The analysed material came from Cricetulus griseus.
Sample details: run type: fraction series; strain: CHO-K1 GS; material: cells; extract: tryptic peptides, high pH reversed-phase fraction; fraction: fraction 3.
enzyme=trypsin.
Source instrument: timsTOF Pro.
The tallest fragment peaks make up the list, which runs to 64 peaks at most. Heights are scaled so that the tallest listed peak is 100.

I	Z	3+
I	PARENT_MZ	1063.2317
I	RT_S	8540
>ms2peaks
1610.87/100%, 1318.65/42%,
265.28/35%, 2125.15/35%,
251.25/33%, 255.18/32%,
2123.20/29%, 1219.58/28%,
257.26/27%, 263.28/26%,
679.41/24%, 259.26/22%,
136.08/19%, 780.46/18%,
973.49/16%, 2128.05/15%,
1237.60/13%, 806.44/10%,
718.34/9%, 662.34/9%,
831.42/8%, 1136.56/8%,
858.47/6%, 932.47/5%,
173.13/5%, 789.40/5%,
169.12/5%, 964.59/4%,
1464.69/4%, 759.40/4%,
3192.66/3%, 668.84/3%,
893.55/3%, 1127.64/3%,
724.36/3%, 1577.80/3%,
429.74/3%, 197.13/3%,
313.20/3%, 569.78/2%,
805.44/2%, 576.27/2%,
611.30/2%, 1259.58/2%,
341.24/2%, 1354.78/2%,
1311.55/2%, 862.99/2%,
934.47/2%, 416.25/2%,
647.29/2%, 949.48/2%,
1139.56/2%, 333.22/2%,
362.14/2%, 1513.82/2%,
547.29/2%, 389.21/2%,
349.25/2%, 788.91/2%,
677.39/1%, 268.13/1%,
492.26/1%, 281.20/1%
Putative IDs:
* [TMTpro]-NENPVDYTVQIPPSTTYAITPMK[TMTpro] (confidence 99%)
PTMs: a TMTpro tag on the N-terminus and a TMTpro tag on K23
Formula: C131[13C]14H229N29[15N]4O44S
Calculated monoisotopic mass: 3186.6768 Da
Precursor mass error: -1.1 ppm
Share of listed intensity explained: 46%
Backbone bonds with an ion: 13 of 22
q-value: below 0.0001
Residues the ladder does not order: N1-N3, V9-I11, P13-T16, P21-K23
Marked peaks:
- 136.08: immonium Y
- 197.13: int PV
- 576.27: int PVDYT
- 662.34: b_3
- 679.41: y_3
- 759.40: b_4
- 780.46: y_4
- 858.47: b_5
- 893.55: y_5
- 964.59: y_6
- 973.49: b_6
- 1127.64: y_7
- 1136.56: b_7
- 1219.58: b_8-18
- 1237.60: b_8
- 1318.65: b_9-18
- 1513.82: y_11
- 1577.80: b_11
- 1610.87: y_12